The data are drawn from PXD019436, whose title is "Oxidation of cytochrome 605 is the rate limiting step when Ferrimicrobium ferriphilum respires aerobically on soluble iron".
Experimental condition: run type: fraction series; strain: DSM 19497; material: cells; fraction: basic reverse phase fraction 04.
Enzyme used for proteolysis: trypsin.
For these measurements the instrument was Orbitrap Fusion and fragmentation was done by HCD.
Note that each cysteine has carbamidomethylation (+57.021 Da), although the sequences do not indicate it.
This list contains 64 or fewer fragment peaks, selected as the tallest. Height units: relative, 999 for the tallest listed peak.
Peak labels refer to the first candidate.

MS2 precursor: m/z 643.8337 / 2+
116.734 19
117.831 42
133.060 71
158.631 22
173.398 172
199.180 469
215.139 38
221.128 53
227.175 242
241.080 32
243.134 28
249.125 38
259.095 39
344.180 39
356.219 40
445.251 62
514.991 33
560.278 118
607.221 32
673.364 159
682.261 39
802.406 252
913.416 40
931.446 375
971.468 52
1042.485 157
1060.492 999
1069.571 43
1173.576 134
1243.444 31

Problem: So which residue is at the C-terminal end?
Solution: Alanine, symbol A.

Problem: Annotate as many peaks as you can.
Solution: y5 (445.251), y6 (560.278), y7 (673.364), y8 (802.406), y9 (931.446), y10 (1060.492), y11 (1173.576), b2 (227.175), b3 (356.219), y10-H2O (1042.485), a2 (199.180), internal-IE-CO (215.139), internal-EE-H2O (241.080), internal-IE (243.134), internal-EE (259.095)

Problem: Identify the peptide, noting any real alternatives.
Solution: IIEEELDRAGAA
Probability: 99%
Next best: nothing close

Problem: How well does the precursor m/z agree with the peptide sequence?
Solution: The theoretical value, m/z 643.8330, yields a relative error of +1.1 ppm.

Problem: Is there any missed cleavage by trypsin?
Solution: 1 left uncut: after R8.

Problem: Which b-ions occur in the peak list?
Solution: b2 and b3.